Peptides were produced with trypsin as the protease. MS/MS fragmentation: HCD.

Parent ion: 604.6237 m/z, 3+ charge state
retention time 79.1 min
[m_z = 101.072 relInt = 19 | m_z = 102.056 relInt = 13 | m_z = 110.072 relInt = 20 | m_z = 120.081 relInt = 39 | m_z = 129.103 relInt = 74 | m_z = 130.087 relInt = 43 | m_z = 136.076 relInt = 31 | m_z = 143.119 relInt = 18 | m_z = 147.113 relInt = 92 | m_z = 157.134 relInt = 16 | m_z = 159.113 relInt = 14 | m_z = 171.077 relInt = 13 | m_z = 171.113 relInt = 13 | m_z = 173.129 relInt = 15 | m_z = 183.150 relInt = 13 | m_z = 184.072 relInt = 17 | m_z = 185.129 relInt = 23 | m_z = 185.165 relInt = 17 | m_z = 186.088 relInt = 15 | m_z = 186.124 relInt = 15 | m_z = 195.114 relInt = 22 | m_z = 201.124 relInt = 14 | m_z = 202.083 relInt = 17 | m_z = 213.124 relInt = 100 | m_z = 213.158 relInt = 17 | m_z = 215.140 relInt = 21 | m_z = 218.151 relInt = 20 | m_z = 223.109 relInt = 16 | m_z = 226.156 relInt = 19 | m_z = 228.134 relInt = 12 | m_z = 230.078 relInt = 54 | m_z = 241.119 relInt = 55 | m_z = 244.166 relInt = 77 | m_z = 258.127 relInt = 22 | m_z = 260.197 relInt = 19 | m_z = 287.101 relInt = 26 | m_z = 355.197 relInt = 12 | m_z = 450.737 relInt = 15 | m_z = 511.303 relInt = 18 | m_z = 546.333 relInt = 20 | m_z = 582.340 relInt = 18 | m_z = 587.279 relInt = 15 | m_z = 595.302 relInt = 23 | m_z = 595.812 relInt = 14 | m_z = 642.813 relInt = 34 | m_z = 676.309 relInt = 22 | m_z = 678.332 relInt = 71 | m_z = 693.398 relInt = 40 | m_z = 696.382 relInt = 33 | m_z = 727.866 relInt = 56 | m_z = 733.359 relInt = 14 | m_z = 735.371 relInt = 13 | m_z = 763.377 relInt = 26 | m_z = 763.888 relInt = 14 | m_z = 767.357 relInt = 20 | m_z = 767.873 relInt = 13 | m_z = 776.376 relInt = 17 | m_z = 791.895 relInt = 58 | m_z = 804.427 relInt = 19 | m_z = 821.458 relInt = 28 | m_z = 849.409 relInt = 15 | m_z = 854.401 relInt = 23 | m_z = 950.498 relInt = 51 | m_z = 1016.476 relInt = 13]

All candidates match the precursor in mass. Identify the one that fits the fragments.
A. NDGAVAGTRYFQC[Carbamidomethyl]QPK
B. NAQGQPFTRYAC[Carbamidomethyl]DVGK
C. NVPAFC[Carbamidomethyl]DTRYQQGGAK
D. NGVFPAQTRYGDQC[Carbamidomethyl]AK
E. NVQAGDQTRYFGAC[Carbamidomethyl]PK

NDGAVAGTRYFQC[Carbamidomethyl]QPK, candidate A. Matched fragment ions of the b and y series: 9 for A, 3 for B, 3 for C, 3 for D and 3 for E.

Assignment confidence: 99%
Fragment matches: y1 at 147.113; y2 at 244.166; y10++ at 642.813; y11++ at 678.332; y12++ at 727.866; y14++ at 791.895; y15++ at 849.409; b2 at 230.078; b3 at 287.101; y1-H2O at 129.103; y1-NH3 at 130.087; y2-H2O at 226.156; y3-NH3 at 355.197; a2 at 202.083; int GAV at 228.134; int RYFQ at 595.302; immonium Q at 101.072; immonium F at 120.081; immonium Y at 136.076